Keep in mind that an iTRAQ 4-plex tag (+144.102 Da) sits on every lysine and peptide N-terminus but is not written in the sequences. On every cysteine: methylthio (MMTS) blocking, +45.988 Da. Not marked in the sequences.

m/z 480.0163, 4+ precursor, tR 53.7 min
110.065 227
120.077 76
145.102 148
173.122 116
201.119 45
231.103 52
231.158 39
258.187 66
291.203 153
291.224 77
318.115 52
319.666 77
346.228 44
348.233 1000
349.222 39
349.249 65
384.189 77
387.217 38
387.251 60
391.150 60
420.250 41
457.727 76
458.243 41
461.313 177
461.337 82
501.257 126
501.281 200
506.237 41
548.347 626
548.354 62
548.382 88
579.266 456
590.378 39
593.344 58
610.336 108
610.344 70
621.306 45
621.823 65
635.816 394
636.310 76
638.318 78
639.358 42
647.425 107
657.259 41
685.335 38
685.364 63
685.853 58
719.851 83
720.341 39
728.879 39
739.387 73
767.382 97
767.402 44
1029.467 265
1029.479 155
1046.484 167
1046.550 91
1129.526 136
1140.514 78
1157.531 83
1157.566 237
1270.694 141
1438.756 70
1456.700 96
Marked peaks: 319.666 -> b4++ | 348.233 -> y2 | 384.189 -> b5++ | 457.727 -> b6++ | 461.313 -> y3 | 501.281 -> b3 | 506.237 -> b7-H2O++ | 548.354 -> y4 | 579.266 -> b8++ | 621.306 -> b4-NH3 | 635.816 -> b9++ | 647.425 -> y5 | 685.335 -> b10++ | 719.851 -> b11-H2O++ | 720.341 -> b11-NH3++ | 739.387 -> a5 | 767.382 -> b5 | 1029.479 -> b7 | 1140.514 -> b8-NH3 | 1157.531 -> b8 | 1456.700 -> b11
Peptide call: IENHEFDQLVSIGK, confident, 99%
Modified residues: only the fixed ones
Formula: C80[13C]6H137N21[15N]2O26
Bonds covered: 10 of 13
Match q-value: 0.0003

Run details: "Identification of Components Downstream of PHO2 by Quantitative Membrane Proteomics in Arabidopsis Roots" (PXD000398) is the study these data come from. The sample was taken from Arabidopsis thaliana. The proteins had been digested by trypsin. Instrument: TripleTOF 5600.